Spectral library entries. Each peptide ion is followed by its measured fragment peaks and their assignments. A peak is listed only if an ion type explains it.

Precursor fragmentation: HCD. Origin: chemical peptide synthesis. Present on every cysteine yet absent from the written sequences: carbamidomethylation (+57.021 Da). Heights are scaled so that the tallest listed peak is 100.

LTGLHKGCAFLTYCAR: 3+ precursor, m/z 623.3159
[110.0714 27] [imm(H)];
[120.0809 30] [imm(F)];
[136.0759 15] [imm(Y)];
[175.1193 18] [y1];
[187.1440 30] [a2];
[197.1285 8] [b2-H2O];
[215.1388 20] [b2];
[254.1496 14] [b3-H2O];
[266.1615 13] [internal HK];
[308.1711 8] [internal GLH];
[389.1571 7] [y3-NH3];
[406.1858 18] [y3];
[569.2490 38] [y4];
[670.2973 100] [y5];
[673.8213 10] [y11++];
[674.3198 10] [y11++ iso1];
[742.3468 18] [y12++];
[783.3812 57] [y6];
[827.4001 13] [y14++];
[877.9265 8] [y15++];
[878.4335 10] [y15++ iso1];
[930.4488 19] [y7];
[1001.4883 8] [y8];
[1218.5424 26] [y10];
[1346.6261 8] [y11]
Assignment confidence: firm, 99%

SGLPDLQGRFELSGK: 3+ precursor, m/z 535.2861
[145.0611 2] [b2];
[204.1345 1] [y2];
[213.0871 1] [internal PD];
[258.1451 6] [b3];
[291.1664 2] [y3];
[404.2509 1] [y4];
[449.5741 35] [y12+++];
[487.2690 3] [y13+++];
[511.2754 1] [y9++];
[529.2838 3] [parent-H2O+++];
[567.8176 8] [y10++];
[625.3311 6] [y11++];
[664.8548 3] [y12-H2O++];
[665.3506 3] [y12-NH3++];
[673.8575 100] [y12++];
[730.3990 2] [y13++];
[758.9105 2] [y14++]
Assignment confidence: firm, 99%

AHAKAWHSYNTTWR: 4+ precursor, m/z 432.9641
[110.0715 7] [imm(H)];
[136.0759 19] [imm(Y)];
[175.1195 19] [y1];
[181.1088 9] [a2];
[209.1033 45] [b2];
[280.1401 9] [b3];
[344.1711 8] [y2-NH3];
[361.1982 100] [y2];
[401.7085 13] [b7++];
[428.4613 14] [parent-H2O++++];
[428.7104 17] [parent-NH3++++];
[436.2158 10] [b8-H2O++];
[445.2243 19] [b8++];
[462.2457 50] [y3];
[526.7570 18] [b9++];
[563.2938 18] [y4];
[583.7781 31] [b10++];
[625.2981 11] [b11-H2O++];
[677.3357 10] [y5]
Assignment confidence: firm, 99%

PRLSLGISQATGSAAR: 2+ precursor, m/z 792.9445
[158.0922 21] [y1-NH3];
[175.1185 100] [y1];
[229.1286 17] [y2-NH3];
[237.1341 41] [b2-NH3];
[254.1599 56] [b2];
[350.2209 17] [b3-NH3];
[744.4178 20] [y15++];
[761.3927 23] [y8];
[783.9379 84] [parent-H2O++];
[784.4229 90] [parent-NH3++];
[848.4244 42] [y9];
[961.4987 17] [y10];
[1018.5238 77] [y11];
[1023.5964 16] [b10];
[1131.6096 28] [y12];
[1218.6411 51] [y13];
[1331.7189 66] [y14];
[1382.7759 28] [a15];
[1410.7490 22] [b15]
Assignment confidence: firm, 99%

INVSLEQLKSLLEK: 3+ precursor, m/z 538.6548
[129.1025 4] [y1-H2O];
[147.1129 6] [y1];
[173.1285 3] [internal SL-CO];
[183.1129 7] [internal SL-H2O];
[186.1237 5] [internal NV-CO];
[200.1397 6] [a2];
[201.1232 6] [internal SL];
[211.1079 9] [b2-NH3];
[214.1183 3] [internal NV];
[228.1344 48] [b2];
[258.1453 3] [y2-H2O];
[276.1559 5] [y2];
[327.2028 5] [b3];
[389.2405 2] [y3];
[397.2081 5] [b4-NH3];
[479.7991 3] [y8++];
[532.9810 5] [parent-NH3+++];
[535.3181 3] [y9-H2O++];
[544.3226 11] [y9++];
[589.3572 6] [y5];
[600.8640 30] [y10++];
[644.3800 90] [y11++];
[684.9140 3] [y12-H2O++];
[685.4114 3] [y12-H2O++ iso1];
[693.9149 100] [y12++];
[717.4511 6] [y6];
[742.4236 25] [y13-NH3++];
[750.9359 80] [y13++];
[830.5327 4] [y7];
[958.5927 5] [y8];
[1087.6455 4] [y9];
[1287.7563 3] [y11]
Assignment confidence: firm, 99%

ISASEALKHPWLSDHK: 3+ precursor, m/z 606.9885
[110.0714 31] [imm(H)];
[129.1023 100] [y1-H2O];
[130.0865 19] [y1-NH3];
[147.1129 38] [y1];
[159.0761 15] [internal SA];
[173.1283 37] [a2];
[183.1127 25] [b2-H2O];
[201.1231 27] [b2];
[254.1505 13] [b3-H2O];
[266.1611 28] [y2-H2O];
[284.1383 11] [internal PW];
[284.1710 55] [y2];
[288.1191 19] [internal ASE];
[441.7251 14] [y7++];
[599.3066 20] [y5];
[666.3587 12] [y11++];
[736.3374 14] [internal PWLSDH];
[774.4026 19] [y13++];
[785.3981 13] [y6];
[809.9216 19] [y14++];
[810.4199 22] [y14++ iso1];
[844.4346 15] [y15-H2O++];
[844.9256 13] [y15-NH3++];
[853.4360 46] [y15++];
[864.4356 20] [y7-H2O];
[882.4478 53] [y7];
[919.5018 15] [b9-H2O];
[1001.4930 17] [y8-H2O];
[1019.5026 21] [y8]
Assignment confidence: firm, 99%